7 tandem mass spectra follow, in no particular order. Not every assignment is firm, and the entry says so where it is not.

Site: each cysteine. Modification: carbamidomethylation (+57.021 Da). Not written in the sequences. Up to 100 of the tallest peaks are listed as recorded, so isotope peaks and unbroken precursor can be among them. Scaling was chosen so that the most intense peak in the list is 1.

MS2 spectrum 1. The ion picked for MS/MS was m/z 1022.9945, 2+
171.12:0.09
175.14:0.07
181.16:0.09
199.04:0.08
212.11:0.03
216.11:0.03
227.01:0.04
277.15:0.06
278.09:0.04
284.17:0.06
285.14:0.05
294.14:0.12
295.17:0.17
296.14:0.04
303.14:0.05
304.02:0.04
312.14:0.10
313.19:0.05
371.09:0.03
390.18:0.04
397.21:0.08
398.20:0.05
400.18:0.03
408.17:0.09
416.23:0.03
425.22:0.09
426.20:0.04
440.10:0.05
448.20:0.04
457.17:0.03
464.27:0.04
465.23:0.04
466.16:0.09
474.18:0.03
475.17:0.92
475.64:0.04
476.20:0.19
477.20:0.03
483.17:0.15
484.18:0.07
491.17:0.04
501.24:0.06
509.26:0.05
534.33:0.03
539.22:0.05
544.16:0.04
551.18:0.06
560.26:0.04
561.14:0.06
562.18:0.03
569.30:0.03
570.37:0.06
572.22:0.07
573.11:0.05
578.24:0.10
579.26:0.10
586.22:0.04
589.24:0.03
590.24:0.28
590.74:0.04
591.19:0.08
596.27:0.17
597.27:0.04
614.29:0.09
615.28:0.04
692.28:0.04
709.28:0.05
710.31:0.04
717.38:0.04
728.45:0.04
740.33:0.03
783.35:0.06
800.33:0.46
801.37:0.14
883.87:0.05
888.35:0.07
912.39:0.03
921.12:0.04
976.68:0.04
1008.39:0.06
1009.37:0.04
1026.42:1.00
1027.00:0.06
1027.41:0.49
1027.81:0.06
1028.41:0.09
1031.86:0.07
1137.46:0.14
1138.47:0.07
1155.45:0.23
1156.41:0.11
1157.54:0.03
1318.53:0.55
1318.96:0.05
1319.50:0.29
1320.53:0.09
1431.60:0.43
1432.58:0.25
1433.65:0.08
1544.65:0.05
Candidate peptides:
1. STNPTIIYEPEPLN(+0.98)GNER | high
Molecular formula: C88H137N23O33
Bond coverage: 10 of 17
Peak labels: 171.12: b2-H2O, 175.14: y1, 303.14: b3, 457.17: y4-H2O, 475.17: y4, 483.17: b5-H2O, 501.24: b5, 572.22: y5-H2O, 578.24: y10++, 586.22: a6, 590.24: y5, 596.27: b6-H2O, 614.29: b6, 615.28: b6 M+1, 709.28: b7-H2O, 783.35: y7-NH3, 800.33: y7, 801.37: y7 M+1, 912.39: y8-NH3, 1008.39: y9-H2O, 1026.42: y9, 1137.46: y10-H2O, 1155.45: y10, 1156.41: y10 M+1, 1318.53: y11, 1431.60: y12, 1432.58: y12 M+1, 1544.65: y13

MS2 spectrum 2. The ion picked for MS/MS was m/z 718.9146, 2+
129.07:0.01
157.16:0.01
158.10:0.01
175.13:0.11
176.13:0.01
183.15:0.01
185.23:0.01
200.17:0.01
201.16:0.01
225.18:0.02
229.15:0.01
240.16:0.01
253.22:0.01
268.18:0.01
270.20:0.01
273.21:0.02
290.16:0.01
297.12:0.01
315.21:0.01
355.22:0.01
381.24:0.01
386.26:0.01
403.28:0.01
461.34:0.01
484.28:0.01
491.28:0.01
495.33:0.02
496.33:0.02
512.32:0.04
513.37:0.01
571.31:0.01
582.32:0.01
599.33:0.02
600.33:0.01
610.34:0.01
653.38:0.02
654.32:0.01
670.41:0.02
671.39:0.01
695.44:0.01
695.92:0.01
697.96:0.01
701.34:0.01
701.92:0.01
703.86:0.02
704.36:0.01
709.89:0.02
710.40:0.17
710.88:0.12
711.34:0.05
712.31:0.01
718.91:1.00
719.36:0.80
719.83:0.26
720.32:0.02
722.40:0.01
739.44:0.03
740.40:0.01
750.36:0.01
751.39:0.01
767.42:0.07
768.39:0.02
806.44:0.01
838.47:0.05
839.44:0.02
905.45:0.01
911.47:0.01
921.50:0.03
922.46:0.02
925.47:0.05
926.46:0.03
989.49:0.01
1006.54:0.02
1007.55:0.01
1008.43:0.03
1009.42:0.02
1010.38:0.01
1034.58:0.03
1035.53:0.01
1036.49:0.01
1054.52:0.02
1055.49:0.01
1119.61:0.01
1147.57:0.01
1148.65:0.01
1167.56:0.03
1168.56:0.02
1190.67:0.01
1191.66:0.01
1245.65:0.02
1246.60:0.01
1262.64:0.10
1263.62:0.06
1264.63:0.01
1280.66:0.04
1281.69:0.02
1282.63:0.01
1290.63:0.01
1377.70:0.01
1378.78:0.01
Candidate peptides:
1. RLLESPAPGIIDR | very high
Molecular formula: C63H109N19O19
Bond coverage: 10 of 12
Cleavage: one end was not made by the enzyme
Peak labels: 129.07: a1, 157.16: y1-H2O, 175.13: y1, 253.22: b2-NH3, 270.20: b2, 290.16: y2, 355.22: a3, 386.26: y3-NH3, 403.28: y3, 484.28: a4, 495.33: b4-NH3, 512.32: b4, 513.37: b4 M+1, 571.31: a5, 582.32: b5-NH3, 599.33: b5, 600.33: b5 M+1, 653.38: y6-NH3, 654.32: y6-NH3 M+1, 670.41: y6, 671.39: y6 M+1, 709.89: precursor-H2O++, 710.88: precursor-NH3++, 739.44: a7, 750.36: b7-NH3, 751.39: b7-NH3 M+1, 767.42: b7, 768.39: b7 M+1, 838.47: y8, 839.44: y8 M+1, 921.50: b9, 922.46: b9 M+1, 925.47: y9, 926.46: y9 M+1, 1006.54: a10, 1034.58: b10, 1035.53: b10 M+1, 1054.52: y10, 1055.49: y10 M+1, 1147.57: b11, 1167.56: y11, 1168.56: y11 M+1, 1245.65: b12-NH3, 1246.60: b12-NH3 M+1, 1262.64: b12, 1280.66: y12, 1281.69: y12 M+1

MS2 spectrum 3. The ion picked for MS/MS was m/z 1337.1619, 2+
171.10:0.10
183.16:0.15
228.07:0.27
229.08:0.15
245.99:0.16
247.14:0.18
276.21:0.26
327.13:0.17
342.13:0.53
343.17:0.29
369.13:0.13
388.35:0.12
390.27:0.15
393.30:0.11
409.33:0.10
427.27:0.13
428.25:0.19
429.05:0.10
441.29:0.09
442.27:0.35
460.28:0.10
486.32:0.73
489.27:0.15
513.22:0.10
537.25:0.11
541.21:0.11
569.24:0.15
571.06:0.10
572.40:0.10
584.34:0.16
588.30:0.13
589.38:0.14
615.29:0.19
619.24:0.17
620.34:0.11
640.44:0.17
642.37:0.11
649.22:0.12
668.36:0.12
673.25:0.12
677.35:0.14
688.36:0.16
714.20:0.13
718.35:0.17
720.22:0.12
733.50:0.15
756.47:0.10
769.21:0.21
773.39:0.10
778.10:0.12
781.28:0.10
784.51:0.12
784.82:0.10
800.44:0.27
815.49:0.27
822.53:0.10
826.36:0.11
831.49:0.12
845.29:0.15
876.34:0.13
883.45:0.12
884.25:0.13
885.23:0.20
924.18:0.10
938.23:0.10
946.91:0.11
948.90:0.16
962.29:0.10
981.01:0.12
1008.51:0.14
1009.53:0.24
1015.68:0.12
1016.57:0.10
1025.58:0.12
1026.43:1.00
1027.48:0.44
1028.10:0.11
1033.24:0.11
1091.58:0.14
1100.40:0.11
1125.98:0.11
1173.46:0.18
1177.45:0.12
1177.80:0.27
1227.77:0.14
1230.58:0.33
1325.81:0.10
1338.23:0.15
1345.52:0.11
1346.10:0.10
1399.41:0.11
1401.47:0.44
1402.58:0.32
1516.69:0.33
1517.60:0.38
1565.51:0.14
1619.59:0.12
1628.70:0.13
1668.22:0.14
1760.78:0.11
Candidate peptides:
1. LIDVQVFVDQNGN(+0.98)GFPEANEPITR | moderate
2. LIDVQVFVDQN(+0.98)GNGFPEANEPITR | very low
These differ only in where the modification sits.
Peak labels (top candidate): 276.21: y2, 342.13: b3, 441.29: b4, 486.32: y4, 569.24: b5, 615.29: y5, 640.44: a6, 668.36: b6, 673.25: y12++, 800.44: y7, 815.49: b7, 1008.51: y9-H2O, 1026.43: y9, 1027.48: y9 M+1, 1173.46: y10, 1230.58: y11, 1345.52: y12, 1516.69: y14, 1517.60: y14 M+1

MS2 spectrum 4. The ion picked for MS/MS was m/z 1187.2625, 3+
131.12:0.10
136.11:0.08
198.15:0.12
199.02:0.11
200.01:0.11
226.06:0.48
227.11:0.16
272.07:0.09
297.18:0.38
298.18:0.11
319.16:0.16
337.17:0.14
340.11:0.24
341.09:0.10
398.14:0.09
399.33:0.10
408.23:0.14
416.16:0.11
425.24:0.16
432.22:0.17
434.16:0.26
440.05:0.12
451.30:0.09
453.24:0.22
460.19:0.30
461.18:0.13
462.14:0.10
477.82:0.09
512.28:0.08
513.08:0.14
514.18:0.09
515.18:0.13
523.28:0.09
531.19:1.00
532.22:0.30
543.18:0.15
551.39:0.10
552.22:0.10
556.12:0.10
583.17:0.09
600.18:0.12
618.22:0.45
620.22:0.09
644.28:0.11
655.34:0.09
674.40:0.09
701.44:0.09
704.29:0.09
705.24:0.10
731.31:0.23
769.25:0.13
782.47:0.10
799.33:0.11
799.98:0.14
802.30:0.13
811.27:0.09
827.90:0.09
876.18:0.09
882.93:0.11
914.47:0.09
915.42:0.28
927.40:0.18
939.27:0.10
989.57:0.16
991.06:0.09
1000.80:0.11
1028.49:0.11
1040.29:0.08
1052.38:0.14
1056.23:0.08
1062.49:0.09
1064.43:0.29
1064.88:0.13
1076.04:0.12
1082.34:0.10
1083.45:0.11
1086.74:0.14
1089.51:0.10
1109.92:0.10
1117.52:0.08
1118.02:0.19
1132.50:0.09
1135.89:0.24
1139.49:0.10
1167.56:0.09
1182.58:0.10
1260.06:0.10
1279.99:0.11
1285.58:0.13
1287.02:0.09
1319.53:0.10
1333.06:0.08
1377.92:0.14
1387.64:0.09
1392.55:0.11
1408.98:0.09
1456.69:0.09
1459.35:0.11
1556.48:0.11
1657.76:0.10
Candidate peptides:
1. IQPQAYTTSPQNIYINDGVHYQILALSPN(+0.98)GDK | moderate
Peak labels: 136.11: imm Y, 319.16: y3, 416.16: y4-H2O, 434.16: y4, 531.19: y5, 532.22: y5 M+1, 600.18: y6-H2O, 618.22: y6, 731.31: y7, 802.30: y8 or b7, 915.42: y9, 1028.49: y10, 1052.38: b19++, 1285.58: y23++, 1319.53: y12, 1456.69: y13

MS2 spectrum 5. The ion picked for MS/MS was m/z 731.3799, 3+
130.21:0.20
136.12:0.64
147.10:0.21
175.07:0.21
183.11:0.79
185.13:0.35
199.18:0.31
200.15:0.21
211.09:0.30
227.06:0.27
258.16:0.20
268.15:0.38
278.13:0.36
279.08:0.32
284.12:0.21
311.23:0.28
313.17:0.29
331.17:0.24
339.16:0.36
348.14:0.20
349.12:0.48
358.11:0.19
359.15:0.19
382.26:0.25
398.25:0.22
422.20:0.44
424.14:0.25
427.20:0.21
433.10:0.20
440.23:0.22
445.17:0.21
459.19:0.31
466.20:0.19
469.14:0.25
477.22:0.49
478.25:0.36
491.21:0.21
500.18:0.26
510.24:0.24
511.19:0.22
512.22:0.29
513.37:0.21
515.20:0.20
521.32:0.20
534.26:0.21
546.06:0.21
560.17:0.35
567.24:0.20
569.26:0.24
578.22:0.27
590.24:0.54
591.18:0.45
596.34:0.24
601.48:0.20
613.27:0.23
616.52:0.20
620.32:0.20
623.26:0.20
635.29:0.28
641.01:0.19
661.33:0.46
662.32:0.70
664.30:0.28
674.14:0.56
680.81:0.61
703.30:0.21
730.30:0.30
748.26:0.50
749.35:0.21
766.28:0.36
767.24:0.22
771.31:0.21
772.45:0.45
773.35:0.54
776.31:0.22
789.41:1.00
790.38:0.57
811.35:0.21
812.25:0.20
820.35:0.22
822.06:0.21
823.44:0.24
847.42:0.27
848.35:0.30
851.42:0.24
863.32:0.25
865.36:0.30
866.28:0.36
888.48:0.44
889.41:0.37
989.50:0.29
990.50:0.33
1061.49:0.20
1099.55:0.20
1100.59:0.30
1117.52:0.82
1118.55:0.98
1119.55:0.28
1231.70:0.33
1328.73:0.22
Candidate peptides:
1. ETYN(+0.98)SLGVPIGATVQAIQAMK | very high
Molecular formula: C96H158N24O32S
Bond coverage: 13 of 20
Peak labels: 136.12: imm Y, 147.10: y1, 175.07: y3++, 278.13: y2, 331.17: y3-H2O or y6++, 349.12: y3, 459.19: y4-H2O, 477.22: y4, 567.24: b11++, 578.22: b5-H2O, 590.24: y5, 661.33: y6, 664.30: y13++, 748.26: b7-H2O, 749.35: b7-H2O M+1, 766.28: b7, 767.24: b7 M+1, 789.41: y7, 790.38: y7 M+1, 848.35: b8-NH3, 865.36: b8, 888.48: y8, 989.50: y9, 1100.59: y11-NH3, 1117.52: y11

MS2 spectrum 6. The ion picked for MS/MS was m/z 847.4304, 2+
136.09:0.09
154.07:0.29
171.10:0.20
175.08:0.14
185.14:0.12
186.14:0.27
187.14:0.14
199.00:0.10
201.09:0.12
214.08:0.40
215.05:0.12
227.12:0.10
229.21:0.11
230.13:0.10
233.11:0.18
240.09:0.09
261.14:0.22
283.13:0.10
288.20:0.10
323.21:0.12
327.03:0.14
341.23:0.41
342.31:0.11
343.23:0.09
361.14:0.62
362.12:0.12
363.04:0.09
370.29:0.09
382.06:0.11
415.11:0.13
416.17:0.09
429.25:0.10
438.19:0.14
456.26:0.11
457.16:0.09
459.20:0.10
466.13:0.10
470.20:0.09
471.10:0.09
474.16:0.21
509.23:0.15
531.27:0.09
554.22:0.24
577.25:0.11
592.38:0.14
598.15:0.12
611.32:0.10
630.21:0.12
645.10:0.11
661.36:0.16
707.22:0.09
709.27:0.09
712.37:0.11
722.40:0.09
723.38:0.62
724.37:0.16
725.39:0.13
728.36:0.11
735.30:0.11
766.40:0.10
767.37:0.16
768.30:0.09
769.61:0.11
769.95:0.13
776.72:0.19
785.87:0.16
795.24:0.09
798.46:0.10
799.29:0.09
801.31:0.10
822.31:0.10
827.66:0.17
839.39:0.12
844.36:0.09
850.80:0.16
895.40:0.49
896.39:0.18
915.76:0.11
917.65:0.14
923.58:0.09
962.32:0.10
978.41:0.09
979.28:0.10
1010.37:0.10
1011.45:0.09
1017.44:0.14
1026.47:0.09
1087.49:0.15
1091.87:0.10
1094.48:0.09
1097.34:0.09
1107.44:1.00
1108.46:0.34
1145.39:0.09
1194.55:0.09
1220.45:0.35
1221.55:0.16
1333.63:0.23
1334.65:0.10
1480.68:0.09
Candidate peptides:
1. NVFLLPDGN(+0.98)GEFSRK | high
Molecular formula: C76H116N20O24
Bond coverage: 7 of 14
Peak labels: 186.14: a2, 214.08: b2, 361.14: b3, 362.12: b3 M+1, 456.26: b4-H2O, 474.16: b4, 554.22: y10++, 723.38: y6, 724.37: y6 M+1, 839.39: b8-NH3, 895.40: y8, 896.39: y8 M+1, 1010.37: y9, 1107.44: y10, 1108.46: y10 M+1, 1220.45: y11, 1221.55: y11 M+1, 1333.63: y12, 1334.65: y12 M+1, 1480.68: y13

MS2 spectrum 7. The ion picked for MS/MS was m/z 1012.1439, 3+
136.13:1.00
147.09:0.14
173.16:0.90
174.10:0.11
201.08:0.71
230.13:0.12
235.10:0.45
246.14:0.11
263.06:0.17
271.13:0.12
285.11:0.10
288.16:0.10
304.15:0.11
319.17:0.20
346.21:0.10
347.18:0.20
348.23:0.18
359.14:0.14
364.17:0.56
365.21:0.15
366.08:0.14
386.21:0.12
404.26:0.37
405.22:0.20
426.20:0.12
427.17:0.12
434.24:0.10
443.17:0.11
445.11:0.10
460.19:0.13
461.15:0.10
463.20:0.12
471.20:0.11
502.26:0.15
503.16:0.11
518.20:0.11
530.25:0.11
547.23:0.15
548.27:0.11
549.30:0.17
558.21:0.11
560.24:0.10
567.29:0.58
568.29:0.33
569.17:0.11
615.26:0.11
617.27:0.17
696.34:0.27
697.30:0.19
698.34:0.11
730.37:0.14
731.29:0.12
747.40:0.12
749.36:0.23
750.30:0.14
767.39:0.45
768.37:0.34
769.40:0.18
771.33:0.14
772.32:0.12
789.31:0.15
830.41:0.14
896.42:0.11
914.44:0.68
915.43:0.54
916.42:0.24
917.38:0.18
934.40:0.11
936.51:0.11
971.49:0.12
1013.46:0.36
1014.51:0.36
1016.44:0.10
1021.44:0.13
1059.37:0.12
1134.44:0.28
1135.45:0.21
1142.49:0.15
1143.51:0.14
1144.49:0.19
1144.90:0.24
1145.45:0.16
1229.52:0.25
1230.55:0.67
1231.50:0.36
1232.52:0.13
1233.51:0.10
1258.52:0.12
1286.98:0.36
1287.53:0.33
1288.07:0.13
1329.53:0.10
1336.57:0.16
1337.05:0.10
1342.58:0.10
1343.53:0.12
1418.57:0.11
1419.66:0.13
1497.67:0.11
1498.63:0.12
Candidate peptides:
1. SIYVGNLSYDVTQDDLSEVFAEYGTVK with a sodium ion in place of a proton (+21.982 Da) (unlocalised) | high
Peak labels: 136.13: imm Y, 147.09: y1, 173.16: a2, 201.08: b2, 246.14: y2, 347.18: y3, 364.17: b3, 365.21: b3 M+1, 386.21: y4-H2O, 404.26: y4, 463.20: b4, 502.26: b5-H2O, 549.30: y5-H2O, 567.29: y5, 615.26: y11++, 617.27: b6-NH3 or b11++, 696.34: y6, 730.37: b7-NH3, 747.40: b7, 749.36: y7-H2O, 767.39: y7, 789.31: b14++, 896.42: y8-H2O, 914.44: y8, 1134.44: b10, 1135.45: b10 M+1, 1142.49: y10, 1144.49: y20++, 1229.52: y11, 1258.52: y22++, 1286.98: y23++, 1342.58: y12

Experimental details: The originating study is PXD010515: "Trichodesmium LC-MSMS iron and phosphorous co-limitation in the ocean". Taxonomy: Trichodesmium erythraeum IMS101. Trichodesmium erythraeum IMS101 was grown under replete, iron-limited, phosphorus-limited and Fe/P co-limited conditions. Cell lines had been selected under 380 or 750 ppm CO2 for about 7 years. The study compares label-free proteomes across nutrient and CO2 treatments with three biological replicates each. The digestion used trypsin. Data acquired on Orbitrap Fusion. Fragment m/z values are accurate only to about 0.5.